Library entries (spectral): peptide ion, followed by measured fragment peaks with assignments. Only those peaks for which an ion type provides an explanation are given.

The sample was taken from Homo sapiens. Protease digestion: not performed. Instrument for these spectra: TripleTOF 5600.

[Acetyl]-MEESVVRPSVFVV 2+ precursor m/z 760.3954
120.079;60[imm. F] 303.101;53[b2] 431.227;44[int. PSVF]
432.142;33[b3] 501.166;34[b4-H2O] 519.179;33[b4]
600.228;53[b5-H2O] 647.375;36[y6] 803.464;48[y7]
873.411;100[b7] 902.550;70[y8] 1057.500;32[b9]
1088.676;32[y10] 1128.571;32[a10] 1156.574;68[b10]
1217.672;33[y11] 1275.635;68[a11] 1303.629;100[b11]
Confidence in the match: 99%

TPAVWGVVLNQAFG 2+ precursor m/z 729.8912
120.083;35[imm. F] 223.110;28[y2] 268.166;29[int. PAV]
351.195;21[b4-H2O] 369.211;31[b4] 610.331;34[int. PAVWGV]
612.312;19[b6] 683.378;30[a7] 693.369;15[b7-H2O]
711.381;71[b7] 748.409;15[y7] 792.419;16[b8-H2O]
810.455;100[b8] 905.529;16[b9-H2O] 923.528;50[b9]
1037.581;23[b10] 1148.643;33[b11-NH3] 1165.648;36[b11]
1236.640;49[b12]
Confidence in the match: 99%

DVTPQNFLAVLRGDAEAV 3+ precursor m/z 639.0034
187.106;56[a2] 189.123;25[y2] 215.103;65[b2]
316.143;47[b3] 487.232;18[int. PQNF] 785.352;24[b7-NH3]
812.430;33[y8-H2O] 830.424;25[y8] 863.934;60[b16^2]
929.501;26[y9] 982.524;17[y10-H2O] 1000.553;70[y10]
1374.752;20[y13] 1411.765;100[b13] 1597.816;45[b15]
1700.882;33[y16] 1797.892;67[b17]
Confidence in the match: 98%